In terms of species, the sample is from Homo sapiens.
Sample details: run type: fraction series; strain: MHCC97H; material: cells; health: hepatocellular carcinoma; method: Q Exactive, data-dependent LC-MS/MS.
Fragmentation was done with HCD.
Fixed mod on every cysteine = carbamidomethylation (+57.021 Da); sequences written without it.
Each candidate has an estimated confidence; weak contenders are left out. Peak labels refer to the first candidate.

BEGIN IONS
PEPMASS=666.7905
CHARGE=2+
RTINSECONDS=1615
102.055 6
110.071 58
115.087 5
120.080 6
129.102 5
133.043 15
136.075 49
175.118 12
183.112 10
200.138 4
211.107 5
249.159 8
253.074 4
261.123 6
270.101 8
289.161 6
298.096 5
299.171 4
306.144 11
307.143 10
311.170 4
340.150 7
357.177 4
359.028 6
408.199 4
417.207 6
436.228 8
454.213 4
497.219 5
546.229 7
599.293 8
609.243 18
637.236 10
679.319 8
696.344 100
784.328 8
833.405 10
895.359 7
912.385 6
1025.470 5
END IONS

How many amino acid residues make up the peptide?
The peptide is 10 residues long.

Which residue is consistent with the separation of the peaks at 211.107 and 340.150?
A gap of 129.043 fits glutamate (E), residue mass 129.043.

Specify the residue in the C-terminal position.
That is arginine (R).

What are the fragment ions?
imm E at 102.06 | imm H at 110.07 | imm F at 120.08 | imm C(cam) at 133.04 | imm Y at 136.08 | y1 at 175.12 | a2 at 183.11 | b2 at 211.11 | int. PY at 261.12 | int. CH-CO at 270.10 | y2 at 289.16 | int. CH at 298.10 | b3 at 340.15 | y6(2+) at 417.21 | y3 at 436.23 | y7(2+) at 497.22 | y4 at 599.29 | a5 at 609.24 | b5 at 637.24 | y5-NH3 at 679.32 | y5 at 696.34 | y6 at 833.41

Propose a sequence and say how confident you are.
[Gln->pyro-Glu]-QVECHPYFNR
How sure: confident